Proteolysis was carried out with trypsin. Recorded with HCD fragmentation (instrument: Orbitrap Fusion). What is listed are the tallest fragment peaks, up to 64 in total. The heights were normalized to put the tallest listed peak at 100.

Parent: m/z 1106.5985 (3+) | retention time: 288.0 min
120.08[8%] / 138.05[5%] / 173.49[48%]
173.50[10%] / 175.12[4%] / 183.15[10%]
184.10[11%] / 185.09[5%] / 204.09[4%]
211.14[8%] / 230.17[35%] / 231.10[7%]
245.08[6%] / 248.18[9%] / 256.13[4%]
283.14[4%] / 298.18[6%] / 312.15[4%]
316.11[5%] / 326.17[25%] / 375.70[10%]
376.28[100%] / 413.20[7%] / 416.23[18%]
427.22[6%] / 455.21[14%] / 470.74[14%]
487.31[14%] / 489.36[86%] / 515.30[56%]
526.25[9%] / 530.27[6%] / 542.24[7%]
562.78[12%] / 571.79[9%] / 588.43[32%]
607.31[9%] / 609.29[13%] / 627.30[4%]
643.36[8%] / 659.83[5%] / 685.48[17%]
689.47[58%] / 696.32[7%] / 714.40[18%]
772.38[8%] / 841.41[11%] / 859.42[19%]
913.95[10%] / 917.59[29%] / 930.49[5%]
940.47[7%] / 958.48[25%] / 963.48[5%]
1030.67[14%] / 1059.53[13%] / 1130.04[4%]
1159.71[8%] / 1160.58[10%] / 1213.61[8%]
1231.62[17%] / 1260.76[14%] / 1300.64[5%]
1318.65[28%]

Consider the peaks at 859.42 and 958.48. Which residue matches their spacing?
The distance between the peaks is 99.06, which fits the residue mass of valine (V), 99.07.

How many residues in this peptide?
Its length is 26 residues.

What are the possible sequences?
(+229.16)-GEVPC(+57.02)SVTTASPLDEATLTELK(+100.02)TVLK(+229.16)
Certainty: 90%

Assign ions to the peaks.
376.28 y(1)
489.36 y(2)
689.47 y(4)
515.30 b(3)
230.17 intact tag
588.43 y(3)
917.59 y(5)
1318.65 b(11)
958.48 b(7)
326.17 int(EVP)
859.42 b(6)
416.23 b(2)
1231.62 b(10)
487.31 a(3)
1030.67 y(6)
1260.76 y(8)
455.21 int(PLDE)
1059.53 b(8)
841.41 b(6)-H2O
183.15 int(PL-CO)
1160.58 b(9)
526.25 int(PLDEA)
1159.71 y(7)
772.38 b(5)
1213.61 b(10)-H2O
211.14 int(PL)
231.10 int(TE)
413.20 int(SPLD)
940.47 b(7)-H2O
245.08 int(DE)
298.18 int(SPL)
930.49 a(7)
185.09 int(SP)
316.11 int(DEA)
1300.64 b(11)-H2O
627.30 int(PLDEAT)
256.13 int(ASP)

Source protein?
ATP synthase peripheral stalk subunit OSCP, mitochondrial (ATP5PO, Q2EN81), residues 137 to 162 (shared; other genes: 4).